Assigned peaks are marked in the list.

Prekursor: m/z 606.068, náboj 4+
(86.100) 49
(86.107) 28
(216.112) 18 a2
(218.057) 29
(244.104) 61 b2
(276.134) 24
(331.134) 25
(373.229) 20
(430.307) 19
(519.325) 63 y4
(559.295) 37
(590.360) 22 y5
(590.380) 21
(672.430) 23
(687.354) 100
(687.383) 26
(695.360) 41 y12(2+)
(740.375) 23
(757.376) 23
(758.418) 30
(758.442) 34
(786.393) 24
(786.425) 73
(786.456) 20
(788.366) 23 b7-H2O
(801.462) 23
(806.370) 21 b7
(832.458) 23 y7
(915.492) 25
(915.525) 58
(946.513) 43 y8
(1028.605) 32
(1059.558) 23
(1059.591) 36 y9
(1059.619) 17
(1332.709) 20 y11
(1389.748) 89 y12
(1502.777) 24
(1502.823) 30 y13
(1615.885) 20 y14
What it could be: {"GWFQSSLLIGC[Carbamidomethyl]ILNNQAPFKK": "50%", "GWFQSSLLLGC[Carbamidomethyl]ILNNQAPFKK": "50%"}
Neutral mass: 2420.243 Da

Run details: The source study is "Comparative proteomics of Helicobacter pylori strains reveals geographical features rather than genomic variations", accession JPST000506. Experimental condition: organism: Helicobacter pylori. For digestion, trypsin was used.